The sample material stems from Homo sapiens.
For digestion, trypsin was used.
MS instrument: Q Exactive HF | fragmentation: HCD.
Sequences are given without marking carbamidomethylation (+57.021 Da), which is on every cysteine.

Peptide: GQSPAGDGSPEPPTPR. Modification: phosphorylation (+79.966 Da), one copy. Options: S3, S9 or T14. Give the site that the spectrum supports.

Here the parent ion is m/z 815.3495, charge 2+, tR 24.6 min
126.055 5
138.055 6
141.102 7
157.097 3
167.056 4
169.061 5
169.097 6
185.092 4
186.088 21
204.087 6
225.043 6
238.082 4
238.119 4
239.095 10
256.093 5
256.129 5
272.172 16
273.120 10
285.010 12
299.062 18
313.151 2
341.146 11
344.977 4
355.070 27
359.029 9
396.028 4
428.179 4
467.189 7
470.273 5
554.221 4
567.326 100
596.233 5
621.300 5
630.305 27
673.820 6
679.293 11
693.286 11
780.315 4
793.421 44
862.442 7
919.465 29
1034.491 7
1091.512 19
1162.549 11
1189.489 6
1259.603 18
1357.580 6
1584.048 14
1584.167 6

The modification is placed on S9, which gives GQSPAGDGS(+79.97)PEPPTPR. y4 at 470.273, y5 at 567.326 and y7 at 793.421 will fit S9 but will not fit T14. Supporting ion data: b3 at 273.120, y13^2 at 679.293 and y11 at 1189.489. Fit: S9, not S3.

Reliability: 99%
Annotated peaks: {"272.172": "y2", "470.273": "y4", "567.326": "y5", "793.421": "y7", "1189.489": "y11", "1357.580": "y13", "679.293": "y13^2", "186.088": "b2", "273.120": "b3", "862.442": "y8-98", "919.465": "y9-98", "1034.491": "y10-98", "1091.512": "y11-98", "1162.549": "y12-98", "1259.603": "y13-98", "630.305": "y13-98^2", "673.820": "y14-98^2", "169.061": "b2-17", "256.093": "b3-17", "596.233": "b7-17", "141.102": "internal PA-28", "157.097": "internal SP-28", "169.097": "internal PA", "185.092": "internal SP", "238.119": "internal SPA-18", "256.129": "internal SPA", "313.151": "internal QSP", "341.146": "internal PAGD"}